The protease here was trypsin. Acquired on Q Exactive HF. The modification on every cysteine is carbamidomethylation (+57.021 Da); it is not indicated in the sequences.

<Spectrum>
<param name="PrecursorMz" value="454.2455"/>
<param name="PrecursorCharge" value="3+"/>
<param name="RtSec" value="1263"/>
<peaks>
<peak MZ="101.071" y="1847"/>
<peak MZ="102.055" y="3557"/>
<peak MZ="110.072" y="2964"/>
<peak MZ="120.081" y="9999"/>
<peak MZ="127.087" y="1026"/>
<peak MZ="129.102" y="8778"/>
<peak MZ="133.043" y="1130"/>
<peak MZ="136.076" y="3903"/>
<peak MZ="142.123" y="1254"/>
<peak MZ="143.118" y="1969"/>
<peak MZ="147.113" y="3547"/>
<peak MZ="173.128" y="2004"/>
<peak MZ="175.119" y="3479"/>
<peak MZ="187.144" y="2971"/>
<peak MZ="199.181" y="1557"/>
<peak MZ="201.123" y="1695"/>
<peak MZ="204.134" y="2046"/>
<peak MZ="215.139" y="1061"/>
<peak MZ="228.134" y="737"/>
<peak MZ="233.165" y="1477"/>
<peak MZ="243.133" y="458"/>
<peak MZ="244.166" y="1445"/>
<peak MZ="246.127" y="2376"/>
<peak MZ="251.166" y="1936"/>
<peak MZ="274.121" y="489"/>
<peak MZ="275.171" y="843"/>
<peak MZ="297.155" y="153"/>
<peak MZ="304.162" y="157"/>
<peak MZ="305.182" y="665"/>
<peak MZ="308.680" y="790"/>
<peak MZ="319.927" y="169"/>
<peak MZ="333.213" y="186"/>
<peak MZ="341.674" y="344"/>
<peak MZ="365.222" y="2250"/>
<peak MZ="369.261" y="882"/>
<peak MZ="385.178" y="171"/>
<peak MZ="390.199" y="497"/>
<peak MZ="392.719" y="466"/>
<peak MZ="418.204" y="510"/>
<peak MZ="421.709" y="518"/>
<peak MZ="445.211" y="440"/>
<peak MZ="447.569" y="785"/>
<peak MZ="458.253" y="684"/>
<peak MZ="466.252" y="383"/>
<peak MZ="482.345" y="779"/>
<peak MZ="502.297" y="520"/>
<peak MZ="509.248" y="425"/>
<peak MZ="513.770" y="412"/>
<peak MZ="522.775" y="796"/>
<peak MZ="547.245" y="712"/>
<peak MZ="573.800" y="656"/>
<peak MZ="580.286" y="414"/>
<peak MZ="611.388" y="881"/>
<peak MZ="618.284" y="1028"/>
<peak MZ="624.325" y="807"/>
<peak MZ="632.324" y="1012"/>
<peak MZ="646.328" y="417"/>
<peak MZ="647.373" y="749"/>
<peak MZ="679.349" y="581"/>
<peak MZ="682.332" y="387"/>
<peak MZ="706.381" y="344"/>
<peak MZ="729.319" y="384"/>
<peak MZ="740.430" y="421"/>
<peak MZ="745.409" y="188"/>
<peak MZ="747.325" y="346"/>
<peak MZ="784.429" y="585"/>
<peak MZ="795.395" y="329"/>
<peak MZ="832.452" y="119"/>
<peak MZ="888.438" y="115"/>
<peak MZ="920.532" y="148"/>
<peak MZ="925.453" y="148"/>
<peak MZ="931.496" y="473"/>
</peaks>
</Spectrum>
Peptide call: LTSQFHGATLTGK, probability 99%
PTMs: none
Order not fixed by the main ion series: S3-Q4, G7-A8, T9-L10
Marked peaks: 147.113 (y1); 204.134 (y2); 305.182 (y3); 647.373 (y7); 784.429 (y8); 392.719 (y8 2+); 931.496 (y9); 466.252 (y9 2+); 573.800 (y11 2+); 624.325 (y12 2+); 215.139 (b2); 421.709 (b8 2+); 129.102 (y1-H2O); 201.123 (y4-NH3 2+); 925.453 (b9-H2O); 187.144 (a2); 101.071 (imm. Q); 110.072 (imm. H); 120.081 (imm. F)